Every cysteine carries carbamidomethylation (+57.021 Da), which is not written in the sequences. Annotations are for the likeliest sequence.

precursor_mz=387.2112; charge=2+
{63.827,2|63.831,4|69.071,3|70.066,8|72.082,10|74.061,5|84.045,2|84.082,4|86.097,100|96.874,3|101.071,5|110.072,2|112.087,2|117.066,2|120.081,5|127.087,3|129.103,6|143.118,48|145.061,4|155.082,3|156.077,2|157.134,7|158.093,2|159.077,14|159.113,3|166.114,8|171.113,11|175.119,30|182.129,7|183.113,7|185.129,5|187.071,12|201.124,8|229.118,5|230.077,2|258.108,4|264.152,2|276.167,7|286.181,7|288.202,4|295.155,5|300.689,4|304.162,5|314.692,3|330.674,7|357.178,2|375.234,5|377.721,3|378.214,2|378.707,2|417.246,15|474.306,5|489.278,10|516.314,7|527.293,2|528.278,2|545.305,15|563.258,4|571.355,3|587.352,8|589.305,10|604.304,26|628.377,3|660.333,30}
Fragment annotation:
* 72.082 = immonium V
* 84.045 = immonium E-18
* 86.097 = immonium L/I
* 112.087 = immonium R-17
* 158.093 = y1-17
* 159.077 = a2
* 175.119 = y1
* 187.071 = b2
* 258.108 = b3
* 304.162 = y2
* 357.178 = b4
* 417.246 = y3
* 516.314 = y4
* 587.352 = y5
Interpretation: DAAVIER 0.98
Mods: none
Formula: C32H56N10O12
Intensity explained: 39%
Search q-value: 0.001
Residues whose order the peaks leave open: D1-A2

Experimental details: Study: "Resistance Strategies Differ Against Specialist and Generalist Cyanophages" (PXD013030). Experimental condition: organism: Synechococcus; treatment: cyanophage infection. Digestion protease: trypsin. Instrument: Q Exactive, HCD.